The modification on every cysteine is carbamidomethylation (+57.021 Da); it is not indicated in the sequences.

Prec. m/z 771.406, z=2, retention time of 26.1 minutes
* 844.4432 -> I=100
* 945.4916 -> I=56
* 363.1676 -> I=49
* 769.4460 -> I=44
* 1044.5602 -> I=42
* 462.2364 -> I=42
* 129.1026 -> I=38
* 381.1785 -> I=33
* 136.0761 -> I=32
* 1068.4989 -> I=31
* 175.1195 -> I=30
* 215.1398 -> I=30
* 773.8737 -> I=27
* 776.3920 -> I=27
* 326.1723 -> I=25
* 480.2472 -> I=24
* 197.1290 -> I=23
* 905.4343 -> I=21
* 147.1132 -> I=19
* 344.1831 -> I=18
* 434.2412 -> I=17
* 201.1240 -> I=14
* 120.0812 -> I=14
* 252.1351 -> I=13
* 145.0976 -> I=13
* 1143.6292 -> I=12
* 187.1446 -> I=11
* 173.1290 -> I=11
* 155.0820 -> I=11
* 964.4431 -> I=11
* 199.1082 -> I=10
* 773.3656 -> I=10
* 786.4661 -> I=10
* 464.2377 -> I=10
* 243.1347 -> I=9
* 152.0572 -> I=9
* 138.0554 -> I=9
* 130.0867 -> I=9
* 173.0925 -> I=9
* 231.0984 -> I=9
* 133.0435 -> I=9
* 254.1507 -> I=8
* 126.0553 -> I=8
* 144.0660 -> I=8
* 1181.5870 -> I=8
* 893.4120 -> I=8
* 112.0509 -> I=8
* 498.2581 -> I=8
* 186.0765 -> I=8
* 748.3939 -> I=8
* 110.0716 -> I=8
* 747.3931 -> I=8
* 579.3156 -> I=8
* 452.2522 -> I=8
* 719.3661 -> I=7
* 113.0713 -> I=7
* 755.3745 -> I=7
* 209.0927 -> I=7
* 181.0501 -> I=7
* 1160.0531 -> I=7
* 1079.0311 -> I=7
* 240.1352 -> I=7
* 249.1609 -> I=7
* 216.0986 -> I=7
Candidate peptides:
* EPATVVTPPSVSTEK | 0.99
Mods: none | Elemental formula: C67H112N16O25 | Share of listed intensity explained: 34% | Precursor neutral mass: 1540.797 Da | Stretches of unproven order: E1-T4, P9-V11, S12-E14
What each peak is: 129.1026 y1-H2O+; 130.0867 y1-NH3+; 147.1132 y1+; 199.1082 a2+; 209.0927 b2-H2O+; 381.1785 b4-H2O+; 464.2377 y4+; 480.2472 b5-H2O+; 498.2581 b5+; 579.3156 b6-H2O+; 747.3931 y7+; 844.4432 y8+; 945.4916 y9+; 1044.5602 y10+; 1143.6292 y11+

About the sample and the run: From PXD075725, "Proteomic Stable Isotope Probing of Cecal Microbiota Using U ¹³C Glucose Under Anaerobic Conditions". Sample conditions: organism: mouse cecal microbiota; treatment: 100% U-13C glucose labelling; medium: deoxygenated M9 medium with 0.3 g/L sodium thioglycolate; setting: anaerobic incubation. Enzyme: trypsin. The instrument was Orbitrap Fusion Lumos, and the fragmentation method was HCD.